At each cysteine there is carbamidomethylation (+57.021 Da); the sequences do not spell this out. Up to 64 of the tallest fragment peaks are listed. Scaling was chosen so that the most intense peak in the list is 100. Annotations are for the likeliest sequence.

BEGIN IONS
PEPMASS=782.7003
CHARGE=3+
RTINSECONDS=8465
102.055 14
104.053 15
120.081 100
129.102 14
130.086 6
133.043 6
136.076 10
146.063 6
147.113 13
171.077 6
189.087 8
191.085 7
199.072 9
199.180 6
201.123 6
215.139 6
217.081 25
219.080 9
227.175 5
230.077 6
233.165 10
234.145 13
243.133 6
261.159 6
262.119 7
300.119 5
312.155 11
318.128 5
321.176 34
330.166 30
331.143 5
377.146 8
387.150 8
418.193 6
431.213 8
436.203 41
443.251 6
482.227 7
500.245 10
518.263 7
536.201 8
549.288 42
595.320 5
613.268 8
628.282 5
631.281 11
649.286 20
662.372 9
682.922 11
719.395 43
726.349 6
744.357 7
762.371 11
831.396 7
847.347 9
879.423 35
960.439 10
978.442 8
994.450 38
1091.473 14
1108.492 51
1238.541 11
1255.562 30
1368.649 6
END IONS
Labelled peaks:
147.113: y1 +K
234.145: y2 +S
321.176: y3 +S
436.203: y4 +D
549.288: y5 +L
662.372: y6 +L
719.395: y7 +G
879.423: y8 +C
994.450: y9 +D
1108.492: y10 +N
1255.562: y11 +F
628.282: y11^2
1368.649: y12 +L
219.080: b2 +MS
536.201: b5 +TSE
649.286: b6 +L
762.371: b7 +I
978.442: b9 +SE
129.102: y1-H2O
130.086: y1-NH3
418.193: y4-H2O
431.213: y8-H2O^2
1091.473: y10-NH3
1238.541: y11-NH3
631.281: b6-H2O
744.357: b7-H2O
831.396: b8-H2O
960.439: b9-H2O
191.085: a2
171.077: internal ST-H2O
189.087: internal ST
199.072: internal SE-H2O
199.180: internal LI-CO
201.123: internal IS
215.139: internal EL-CO
217.081: internal SE
227.175: internal LI
230.077: internal ND
233.165: internal LF-CO
243.133: internal EL
261.159: internal LF
262.119: internal FN
300.119: internal TSE-H2O
312.155: internal SEL-H2O
318.128: internal TSE
330.166: internal SEL
331.143: internal CGL
377.146: internal FND
443.251: internal SELI
102.055: immonium E
104.053: immonium M
120.081: immonium F
133.043: immonium C(cam)
Best match: MSTSELISELFNDCGLLDSSK [0.99]
Modifications: only the fixed ones
Molecular formula: C98H160N24O38S2
Error: +1.0 ppm
Matched intensity: 91%
Backbone bonds with an ion: 16 of 20
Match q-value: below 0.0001

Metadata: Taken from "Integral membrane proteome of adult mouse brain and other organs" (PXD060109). The sample analysed here came from Mus musculus. The sample: genotype: wild type; material: kidney; extract: integral membrane fraction (carbonate-extracted); time: adult. The proteins had been digested by trypsin.